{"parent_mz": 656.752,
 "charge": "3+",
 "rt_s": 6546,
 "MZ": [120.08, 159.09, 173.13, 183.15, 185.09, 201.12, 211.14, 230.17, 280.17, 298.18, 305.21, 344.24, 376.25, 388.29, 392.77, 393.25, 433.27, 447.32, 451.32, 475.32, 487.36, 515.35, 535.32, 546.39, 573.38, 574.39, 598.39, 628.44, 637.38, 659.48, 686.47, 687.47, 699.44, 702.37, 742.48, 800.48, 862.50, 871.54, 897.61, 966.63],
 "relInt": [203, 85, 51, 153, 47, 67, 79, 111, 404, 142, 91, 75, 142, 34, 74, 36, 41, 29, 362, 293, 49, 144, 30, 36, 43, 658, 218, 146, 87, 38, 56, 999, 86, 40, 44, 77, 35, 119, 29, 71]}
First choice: (+304.21)-AVVLPISLATTFK(+304.21), 99%
Mods: a TMTpro tag on the N-terminus and a TMTpro tag on K13
Share of listed intensity explained: 77%
Bonds covered: 9 of 12
Protein's organism: Rattus norvegicus
Order taken from the database: P5-I6, S7-A9
Assigned peaks:
* 451.32 = y_1
* 598.39 = y_2
* 699.44 = y_3
* 800.48 = y_4
* 376.25 = b_1
* 475.32 = b_2
* 574.39 = b_3
* 687.47 = b_4
* 897.61 = b_6
* 966.63 = b_7-H2O
* 447.32 = a_2
* 546.39 = a_3
* 659.48 = a_4
* 173.13 = internal-IS-CO
* 183.15 = internal-LP-CO
* 201.12 = internal-IS
* 211.14 = internal-LP
* 280.17 = internal-PIS-H2O
* 298.18 = internal-PIS
* 120.08 = immonium F
* 305.21 = whole tag

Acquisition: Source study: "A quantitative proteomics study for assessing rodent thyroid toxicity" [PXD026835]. The biological material was derived from Rattus norvegicus. Sample details: strain: Wistar (RjHan:WI), male; material: liver; fraction: 1. Digested with trypsin. Instrument used: Q Exactive HF. Fragmentation used: HCD.